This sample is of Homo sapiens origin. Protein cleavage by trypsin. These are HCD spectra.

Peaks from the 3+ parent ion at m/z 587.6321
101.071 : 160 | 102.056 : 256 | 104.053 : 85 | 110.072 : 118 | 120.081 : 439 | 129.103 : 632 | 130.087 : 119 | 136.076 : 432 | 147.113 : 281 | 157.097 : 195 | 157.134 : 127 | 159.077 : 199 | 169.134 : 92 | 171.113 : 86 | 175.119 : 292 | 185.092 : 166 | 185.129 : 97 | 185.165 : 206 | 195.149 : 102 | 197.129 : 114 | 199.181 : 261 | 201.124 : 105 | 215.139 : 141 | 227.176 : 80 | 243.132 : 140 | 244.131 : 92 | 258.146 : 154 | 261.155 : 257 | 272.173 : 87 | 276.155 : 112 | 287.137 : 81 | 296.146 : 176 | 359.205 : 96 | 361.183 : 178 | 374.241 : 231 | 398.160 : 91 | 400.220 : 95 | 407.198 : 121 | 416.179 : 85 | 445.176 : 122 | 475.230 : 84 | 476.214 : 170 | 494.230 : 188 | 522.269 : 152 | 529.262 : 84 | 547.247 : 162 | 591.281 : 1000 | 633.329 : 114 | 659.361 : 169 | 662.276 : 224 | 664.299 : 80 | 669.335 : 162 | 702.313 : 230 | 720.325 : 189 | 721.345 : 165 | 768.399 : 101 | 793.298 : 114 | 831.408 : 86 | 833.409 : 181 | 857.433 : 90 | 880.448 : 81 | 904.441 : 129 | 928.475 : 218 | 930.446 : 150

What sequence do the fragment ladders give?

A neutral mass of 1759.874 Da follows from the precursor at m/z 587.6321 with charge 3+.

Here is the y series, read from the C-terminus and starting from water plus a proton (19.018):
y1 147.113: +128.095 = K
y2 276.155: +129.042 = E
y3 407.198: +131.043 = M
y4 494.230: +87.032 = S
y5 591.281: +97.051 = P
y6 720.325: +129.044 = E
y7 833.409: +113.084 = L/I
y8 904.441: +71.032 = A
From the last y ion to the whole peptide (MH+): 856.44 = a gap of unknown composition

b series read N-terminus first; origin at a proton (1.007):
b2 159.077: +158.070 = a gap, perhaps A + S, or G + T
b3 287.137: +128.060 = Q
b4 416.179: +129.042 = E
b5 529.262: +113.083 = L/I
b 857.433: +328.171 = a gap of unknown composition
b 928.475: +71.042 = A

So far the sequence reads [158.070]QEL[328.171]ALEPSMEK, with masses in place of the unread parts. L stands for leucine or isoleucine, which have the same mass.

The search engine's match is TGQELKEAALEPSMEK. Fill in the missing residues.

TG weighs 158.069, for the gap of 158.070.
KEA weighs 328.175, for the gap of 328.171.
Calculated mass 1759.866 Da; observed 1759.874 Da.

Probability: 99%
Labelled peaks: 147.113 y1 | 276.155 y2 | 407.198 y3 | 494.230 y4 | 591.281 y5 | 296.146 y5^2 | 720.325 y6 | 833.409 y7 | 904.441 y8 | 159.077 b2 | 287.137 b3 | 416.179 b4 | 529.262 b5 | 857.433 b8 | 928.475 b9 | 129.103 y1-H2O | 130.087 y1-NH3 | 258.146 y2-H2O | 476.214 y4-H2O | 702.313 y6-H2O | 768.399 b7-H2O | 669.335 b13-NH3^2 | 400.220 internal KEAA | 445.176 internal EPSM | 101.071 imm Q | 102.056 imm E | 104.053 imm M